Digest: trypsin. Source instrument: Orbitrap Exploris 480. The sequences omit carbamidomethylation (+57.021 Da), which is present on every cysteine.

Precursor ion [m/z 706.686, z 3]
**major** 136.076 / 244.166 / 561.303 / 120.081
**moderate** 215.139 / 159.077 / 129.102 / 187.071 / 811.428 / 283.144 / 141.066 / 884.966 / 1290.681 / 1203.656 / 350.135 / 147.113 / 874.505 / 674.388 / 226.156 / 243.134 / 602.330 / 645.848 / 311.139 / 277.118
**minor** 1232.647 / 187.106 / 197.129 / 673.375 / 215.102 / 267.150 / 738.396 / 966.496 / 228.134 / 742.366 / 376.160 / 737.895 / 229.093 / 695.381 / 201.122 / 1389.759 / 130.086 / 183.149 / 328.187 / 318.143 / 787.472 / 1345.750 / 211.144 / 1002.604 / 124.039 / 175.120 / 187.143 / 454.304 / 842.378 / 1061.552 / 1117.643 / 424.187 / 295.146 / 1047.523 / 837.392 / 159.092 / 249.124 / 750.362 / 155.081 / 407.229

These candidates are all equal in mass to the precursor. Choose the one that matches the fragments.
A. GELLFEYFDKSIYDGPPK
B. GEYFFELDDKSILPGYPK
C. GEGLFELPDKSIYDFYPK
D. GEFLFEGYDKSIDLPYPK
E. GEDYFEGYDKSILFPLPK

B: GEYFFELDDKSILPGYPK. Matched b and y ions stand at 4 for A, 17 for B, 5 for C, 5 for D and 5 for E.

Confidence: confident, 99%
Annotation: imm Y = 136.08, y(2) = 244.17, y(5) = 561.30, imm F = 120.08, internal-EL-CO = 215.14, a(2) = 159.08, y(1)-H2O = 129.10, b(2) = 187.07, y(14)++ = 811.43, internal-YF-CO = 283.14, y(15)++ = 884.97, b(3) = 350.14, y(1) = 147.11, y(8) = 874.51, y(6) = 674.39, y(2)-H2O = 226.16, internal-EL = 243.13, internal-YF = 311.14, internal-FE = 277.12, y(11) = 1232.65, y(12)++ = 673.38, internal-FF-CO = 267.15, y(13)++ iso1 = 738.40, y(16)++ = 966.50, y(13)++ = 737.90, internal-SI = 201.12, y(1)-NH3 = 130.09, internal-LP-CO = 183.15, internal-PGY = 318.14, y(7) = 787.47, y(12) = 1345.75, internal-LP = 211.14, y(9) = 1002.60, internal-FFE = 424.19, internal-FF = 295.15, internal-FE-CO = 249.12, internal-PG = 155.08, y(3) = 407.23